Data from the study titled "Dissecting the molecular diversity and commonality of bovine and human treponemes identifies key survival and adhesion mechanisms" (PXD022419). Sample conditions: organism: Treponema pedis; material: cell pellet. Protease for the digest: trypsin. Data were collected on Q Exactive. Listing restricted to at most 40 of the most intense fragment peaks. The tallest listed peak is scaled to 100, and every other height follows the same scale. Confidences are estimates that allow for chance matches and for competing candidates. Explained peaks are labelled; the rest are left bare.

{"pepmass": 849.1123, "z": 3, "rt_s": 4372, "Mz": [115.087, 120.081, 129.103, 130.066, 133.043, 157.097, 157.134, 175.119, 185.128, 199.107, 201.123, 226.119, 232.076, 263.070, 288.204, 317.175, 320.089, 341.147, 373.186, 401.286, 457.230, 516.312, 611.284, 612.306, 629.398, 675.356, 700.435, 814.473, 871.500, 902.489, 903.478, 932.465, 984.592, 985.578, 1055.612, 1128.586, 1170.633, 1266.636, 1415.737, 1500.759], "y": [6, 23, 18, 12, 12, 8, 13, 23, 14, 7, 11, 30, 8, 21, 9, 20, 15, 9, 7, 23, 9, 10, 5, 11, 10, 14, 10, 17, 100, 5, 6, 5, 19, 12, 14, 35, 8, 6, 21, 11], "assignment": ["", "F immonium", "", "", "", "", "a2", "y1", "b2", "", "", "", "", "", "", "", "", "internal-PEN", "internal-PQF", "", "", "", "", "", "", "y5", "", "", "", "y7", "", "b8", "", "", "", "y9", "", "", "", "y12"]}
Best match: AIVEYINEIPQFPENIMQIQR
Estimated confidence: good, 90%
PTMs: none; Elemental formula: C115H181N29O34S; Precursor mass error: +4.1 ppm; Explained intensity: 26%; Bonds covered: 7 of 20; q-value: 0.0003; Neutral mass: 2544.315 Da
Likely co-fragmented peptide: GVSWTVVTAC(cam)ASGTDALGNALDIIR (3+, m/z 849.77): 157.097 b2, 288.204 y2, 401.286 y3, 516.312 y4, 629.398 y5, 700.435 y6, 814.473 y7, 871.500 y8